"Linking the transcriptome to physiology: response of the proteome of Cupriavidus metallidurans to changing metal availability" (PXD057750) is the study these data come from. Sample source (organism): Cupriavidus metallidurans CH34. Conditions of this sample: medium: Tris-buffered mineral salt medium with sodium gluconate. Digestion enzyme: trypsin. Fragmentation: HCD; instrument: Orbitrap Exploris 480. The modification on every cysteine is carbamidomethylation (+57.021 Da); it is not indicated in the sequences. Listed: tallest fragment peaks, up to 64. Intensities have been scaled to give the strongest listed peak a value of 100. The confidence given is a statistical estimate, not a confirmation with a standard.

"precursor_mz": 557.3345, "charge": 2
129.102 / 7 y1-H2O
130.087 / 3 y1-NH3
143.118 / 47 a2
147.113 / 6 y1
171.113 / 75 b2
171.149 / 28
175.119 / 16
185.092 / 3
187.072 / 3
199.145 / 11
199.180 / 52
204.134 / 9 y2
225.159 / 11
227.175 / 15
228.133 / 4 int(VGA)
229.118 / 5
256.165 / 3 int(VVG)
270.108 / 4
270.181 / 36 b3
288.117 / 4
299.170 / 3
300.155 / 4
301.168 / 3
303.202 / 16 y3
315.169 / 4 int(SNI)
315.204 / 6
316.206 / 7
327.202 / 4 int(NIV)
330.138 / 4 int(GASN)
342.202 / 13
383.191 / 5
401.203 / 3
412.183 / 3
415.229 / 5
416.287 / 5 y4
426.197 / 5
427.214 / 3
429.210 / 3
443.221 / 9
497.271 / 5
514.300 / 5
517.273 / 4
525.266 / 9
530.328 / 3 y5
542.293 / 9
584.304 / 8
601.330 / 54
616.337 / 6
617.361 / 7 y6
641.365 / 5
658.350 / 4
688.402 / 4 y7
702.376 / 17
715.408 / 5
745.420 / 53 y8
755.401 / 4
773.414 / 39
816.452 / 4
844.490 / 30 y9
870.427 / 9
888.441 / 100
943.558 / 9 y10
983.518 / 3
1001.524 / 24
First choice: AVVVGASNIVGK
Conf.: very strong, 99%
Modified residues: none
Molecular formula: C49H88N14O15
Mass error: -0.8 ppm
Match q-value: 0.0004
Species: Cupriavidus metallidurans
Measured neutral mass: 1112.654 Da
Order not shown by the fragments: A1-V2